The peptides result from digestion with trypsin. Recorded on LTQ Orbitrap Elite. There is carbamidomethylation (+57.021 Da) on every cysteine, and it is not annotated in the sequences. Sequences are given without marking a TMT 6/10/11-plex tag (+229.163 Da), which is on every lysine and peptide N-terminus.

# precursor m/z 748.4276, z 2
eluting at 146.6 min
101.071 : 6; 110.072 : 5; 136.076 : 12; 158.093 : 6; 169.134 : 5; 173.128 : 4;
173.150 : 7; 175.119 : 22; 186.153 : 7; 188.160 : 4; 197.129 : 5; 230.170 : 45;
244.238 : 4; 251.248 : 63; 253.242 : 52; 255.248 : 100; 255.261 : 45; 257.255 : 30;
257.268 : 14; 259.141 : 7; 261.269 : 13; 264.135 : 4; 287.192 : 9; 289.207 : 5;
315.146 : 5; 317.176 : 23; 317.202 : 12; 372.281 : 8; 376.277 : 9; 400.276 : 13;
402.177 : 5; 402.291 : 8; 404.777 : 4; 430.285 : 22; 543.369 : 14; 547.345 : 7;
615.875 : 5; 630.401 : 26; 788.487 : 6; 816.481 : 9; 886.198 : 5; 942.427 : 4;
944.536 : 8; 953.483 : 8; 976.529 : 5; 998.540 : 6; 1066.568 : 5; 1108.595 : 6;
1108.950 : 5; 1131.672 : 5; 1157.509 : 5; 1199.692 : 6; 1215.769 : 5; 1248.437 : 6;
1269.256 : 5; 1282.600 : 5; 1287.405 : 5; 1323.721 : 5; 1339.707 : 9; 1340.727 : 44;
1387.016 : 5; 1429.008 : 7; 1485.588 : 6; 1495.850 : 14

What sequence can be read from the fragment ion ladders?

Taking the precursor at m/z 748.4276 with its charge of 2+, we get a neutral mass of 1494.841 Da.

We read the y series from the C-terminus, starting from water plus a proton (19.018):
y1 175.119: +156.101 = R
y? 953.483: +778.364 = unidentified residues
y? 1066.568: +113.085 = L/I
From the final y ion to the full peptide (MH+): 429.28 = a gap that may be L/I + S, or T + V, after taking off the terminal +229.16 (this step gives no order)

Beginning at a proton (1.007), read the b ions from the N-terminus:
b1 317.202: +316.195 = S with the terminal +229.16
b2 430.285: +113.083 = L/I
b3 543.369: +113.084 = L/I
b4 630.401: +87.032 = S
b5 816.481: +186.080 = W
b6 944.536: +128.055 = Q

Between the cleavages of b 944.536 and y 175.119, by the precursor mass: 377.20 = unidentified residues

These singly charged ions give only part of the sequence: SLLSWQ(377.20 Da)R. Mass does not tell L from I, so L stands for either.

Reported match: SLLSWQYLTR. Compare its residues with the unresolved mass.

377.20 Da is YLT, whose residues add up to 377.195.
Peptide mass: 1494.840 Da (calculated).

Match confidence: almost certain
Fragment matches: 175.119 y(1), 953.483 y(7), 1066.568 y(8), 317.202 b(1), 430.285 b(2), 543.369 b(3), 630.401 b(4), 816.481 b(5), 944.536 b(6), 158.093 y(1)-NH3, 259.141 y(2)-NH3, 289.207 a(1), 402.291 a(2), 788.487 a(5), 1495.850 parent, 101.071 Q immonium, 136.076 Y immonium, 230.170 tag ion